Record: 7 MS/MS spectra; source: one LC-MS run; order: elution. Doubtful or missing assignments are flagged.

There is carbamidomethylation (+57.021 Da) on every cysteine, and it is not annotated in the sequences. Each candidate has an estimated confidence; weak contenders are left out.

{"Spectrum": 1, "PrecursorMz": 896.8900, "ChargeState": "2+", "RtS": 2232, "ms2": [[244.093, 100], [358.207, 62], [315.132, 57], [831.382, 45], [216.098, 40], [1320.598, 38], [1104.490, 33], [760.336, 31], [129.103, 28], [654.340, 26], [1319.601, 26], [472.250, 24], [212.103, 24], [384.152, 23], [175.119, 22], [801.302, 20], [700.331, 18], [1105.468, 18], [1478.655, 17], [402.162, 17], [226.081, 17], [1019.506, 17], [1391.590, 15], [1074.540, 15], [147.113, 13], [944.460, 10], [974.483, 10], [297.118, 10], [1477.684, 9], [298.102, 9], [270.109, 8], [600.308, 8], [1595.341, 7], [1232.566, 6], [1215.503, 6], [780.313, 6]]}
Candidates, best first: {"NEASASQCIACQNPNK isolated at M+1": 0.99}
Elemental formula: C69H114N24O28S2
Peak assignments:
  129.103 y1-H2O
  147.113 y1
  212.103 internal NP
  216.098 a2
  226.081 b2-H2O
  244.093 b2
  297.118 b3-H2O
  298.102 b3-NH3
  315.132 b3
  358.207 y3
  384.152 b4-H2O
  402.162 b4
  472.250 y4
  600.308 y5
  760.336 y6
  831.382 y7
  944.460 y8
  1104.490 y9
  1215.503 y10-NH3
  1232.566 y10
  1319.601 y11
  1320.598 y11 iso1

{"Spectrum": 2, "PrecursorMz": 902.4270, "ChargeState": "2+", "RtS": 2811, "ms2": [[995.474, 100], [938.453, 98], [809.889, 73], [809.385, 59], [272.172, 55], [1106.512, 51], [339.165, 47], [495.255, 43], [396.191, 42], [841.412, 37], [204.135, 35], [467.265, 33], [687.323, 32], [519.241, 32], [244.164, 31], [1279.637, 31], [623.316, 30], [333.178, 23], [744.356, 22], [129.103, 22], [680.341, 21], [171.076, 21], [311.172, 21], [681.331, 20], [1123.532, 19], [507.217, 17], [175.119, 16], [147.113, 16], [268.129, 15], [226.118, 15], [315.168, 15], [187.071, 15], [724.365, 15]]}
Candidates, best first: {"GEP(ox)GPAGVQGPPGPAGEEGK": 0.70, "something unlisted": 0.30}
Peak assignments:
  129.103 y1-H2O
  147.113 y1
  171.076 internal P(ox)G
  187.071 b2
  204.135 y2
  226.118 internal GPA
  268.129 internal P(ox)GP
  315.168 y3-H2O
  333.178 y3
  339.165 internal P(ox)GPA
  396.191 internal P(ox)GPAG
  495.255 internal P(ox)GPAGV
  507.217 b6-H2O
  519.241 y5
  681.331 b8
  687.323 y7
  724.365 y16++
  744.356 y8
  809.385 b9
  841.412 y9
  938.453 y10
  995.474 y11
  1106.512 y12-NH3
  1123.532 y12
  1279.637 y14

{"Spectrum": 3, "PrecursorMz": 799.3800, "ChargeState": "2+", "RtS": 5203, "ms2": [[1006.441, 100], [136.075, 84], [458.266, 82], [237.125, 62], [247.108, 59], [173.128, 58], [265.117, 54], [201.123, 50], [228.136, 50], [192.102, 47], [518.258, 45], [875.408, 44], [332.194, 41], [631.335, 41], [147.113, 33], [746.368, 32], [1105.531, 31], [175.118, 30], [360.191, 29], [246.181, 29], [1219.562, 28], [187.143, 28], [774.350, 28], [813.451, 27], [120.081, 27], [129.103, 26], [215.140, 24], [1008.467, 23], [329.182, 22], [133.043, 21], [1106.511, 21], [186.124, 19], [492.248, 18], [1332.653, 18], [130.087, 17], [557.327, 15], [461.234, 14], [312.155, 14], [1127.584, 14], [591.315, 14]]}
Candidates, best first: {"YTLNVMEDLGEGQK isolated at M+1": 0.99}
Elemental formula: C68H109N17O25S
Peak assignments:
  129.103 y1-H2O
  130.087 y1-NH3
  136.075 imm. Y
  147.113 y1
  187.143 internal TL-CO
  215.140 internal TL
  228.136 internal LN
  237.125 a2
  247.108 b2-H2O
  265.117 b2
  329.182 internal TLN
  332.194 y3
  360.191 b3-H2O
  461.234 y4
  492.248 b4
  518.258 y5
  591.315 b5
  631.335 y6
  746.368 y7
  875.408 y8
  1006.441 y9
  1105.531 y10
  1219.562 y11
  1332.653 y12

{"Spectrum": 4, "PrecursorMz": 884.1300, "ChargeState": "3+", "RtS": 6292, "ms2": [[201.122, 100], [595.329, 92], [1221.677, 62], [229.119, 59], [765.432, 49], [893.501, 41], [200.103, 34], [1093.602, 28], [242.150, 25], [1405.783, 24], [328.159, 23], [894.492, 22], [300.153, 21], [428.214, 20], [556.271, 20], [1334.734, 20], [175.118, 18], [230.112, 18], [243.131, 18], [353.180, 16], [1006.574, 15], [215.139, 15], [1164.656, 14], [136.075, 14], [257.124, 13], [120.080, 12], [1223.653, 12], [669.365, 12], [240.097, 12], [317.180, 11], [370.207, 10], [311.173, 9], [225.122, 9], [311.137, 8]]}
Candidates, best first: {"DIAQQLQSTCVALGASIQGLPSHVR isolated at M+1": 0.98}
Elemental formula: C112H189N35O37S
Peak assignments:
  175.118 y1
  200.103 internal AQ
  201.122 a2
  229.119 b2
  242.150 internal QL
  257.124 internal QQ
  300.153 b3
  328.159 internal AQQ
  370.207 internal QQL
  428.214 b4
  556.271 b5
  595.329 y5
  669.365 b6
  765.432 y7
  893.501 y8
  1006.574 y9
  1093.602 y10
  1164.656 y11
  1221.677 y12
  1334.734 y13
  1405.783 y14

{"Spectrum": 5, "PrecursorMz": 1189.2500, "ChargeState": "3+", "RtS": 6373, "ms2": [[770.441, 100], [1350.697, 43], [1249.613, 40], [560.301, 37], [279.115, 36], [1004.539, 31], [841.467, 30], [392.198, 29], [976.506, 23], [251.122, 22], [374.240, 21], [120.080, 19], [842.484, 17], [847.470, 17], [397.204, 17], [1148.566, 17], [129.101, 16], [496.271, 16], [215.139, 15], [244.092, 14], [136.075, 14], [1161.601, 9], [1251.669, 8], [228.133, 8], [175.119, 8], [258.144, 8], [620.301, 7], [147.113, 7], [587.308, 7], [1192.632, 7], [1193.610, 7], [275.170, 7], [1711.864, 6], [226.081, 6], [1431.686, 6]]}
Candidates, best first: {"MFILDKVEGDTCSLNEFTITGSTYAPIGEVQK isolated at M+2": 0.95}
Elemental formula: C157H247N37O53S2
Peak assignments:
  120.080 imm. F
  129.101 y1-H2O
  136.075 imm. Y
  147.113 y1
  215.139 internal TI
  226.081 internal NE-H2O
  228.133 internal LN
  244.092 internal NE
  251.122 a2
  258.144 y2-NH3
  275.170 y2
  279.115 b2
  374.240 y3
  392.198 b3
  397.204 internal PIGE
  496.271 internal PIGEV
  560.301 y5
  620.301 b5
  770.441 y7
  841.467 y8
  847.470 b7
  976.506 b8
  1004.539 y9
  1148.566 b10
  1192.632 y11
  1249.613 b11
  1350.697 y13
  1711.864 y16

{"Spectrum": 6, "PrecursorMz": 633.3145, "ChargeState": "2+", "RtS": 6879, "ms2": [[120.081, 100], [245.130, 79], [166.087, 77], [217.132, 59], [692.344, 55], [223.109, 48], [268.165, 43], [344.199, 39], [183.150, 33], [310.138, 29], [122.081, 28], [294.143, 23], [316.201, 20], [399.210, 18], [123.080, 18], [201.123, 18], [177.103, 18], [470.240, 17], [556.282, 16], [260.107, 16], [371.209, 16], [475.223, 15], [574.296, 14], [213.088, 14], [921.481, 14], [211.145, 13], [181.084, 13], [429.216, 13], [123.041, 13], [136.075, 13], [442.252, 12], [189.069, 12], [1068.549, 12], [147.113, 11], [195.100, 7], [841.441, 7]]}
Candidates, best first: {"ETPFVPIGMAGF": 0.99}
Elemental formula: C60H88N12O16S
Precursor mass error: -1.4 ppm
Specificity: one end was not made by the enzyme
Peak assignments:
  120.081 imm. F
  166.087 y1
  183.150 internal PI-CO
  189.069 internal GM
  211.145 internal PI
  213.088 b2-H2O
  223.109 y2
  245.130 internal PF
  260.107 internal GMA
  268.165 internal PIG
  294.143 y3
  310.138 b3-H2O
  344.199 internal PFV
  399.210 internal PIGM
  475.223 b4
  556.282 b5-H2O
  574.296 b5
  692.344 y7
  841.441 b8

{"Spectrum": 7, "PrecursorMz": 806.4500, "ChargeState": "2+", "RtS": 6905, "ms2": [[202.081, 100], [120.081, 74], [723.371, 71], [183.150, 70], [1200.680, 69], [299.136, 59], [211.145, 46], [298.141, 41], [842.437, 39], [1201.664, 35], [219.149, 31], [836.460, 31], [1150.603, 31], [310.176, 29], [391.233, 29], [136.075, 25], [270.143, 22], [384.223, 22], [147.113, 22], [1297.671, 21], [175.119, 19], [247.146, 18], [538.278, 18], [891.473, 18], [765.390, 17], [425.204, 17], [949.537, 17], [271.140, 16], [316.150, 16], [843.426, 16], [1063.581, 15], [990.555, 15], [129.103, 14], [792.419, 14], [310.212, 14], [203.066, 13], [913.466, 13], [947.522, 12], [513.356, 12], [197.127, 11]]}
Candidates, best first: {"SNPLPLVVNTWPFK": 0.99}
Elemental formula: C78H118N18O19
Precursor mass error: +2.1 ppm
Specificity: one end was not made by the enzyme
Peak assignments:
  120.081 imm. F
  129.103 y1-H2O
  147.113 y1
  202.081 b2
  271.140 a3
  299.136 b3
  310.212 internal PLV
  391.233 y3
  891.473 y7
  990.555 y8
  1200.680 y10

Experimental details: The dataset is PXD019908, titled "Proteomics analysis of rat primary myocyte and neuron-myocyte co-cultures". The sample is from Rattus norvegicus. Sample details: material: neonatal cardiomyocyte and sympathetic neuron co-culture cells; treatment: co-culture with sympathetic stellate neurons. The peptides come from proteins digested with trypsin. The instrument in this experiment was Q Exactive.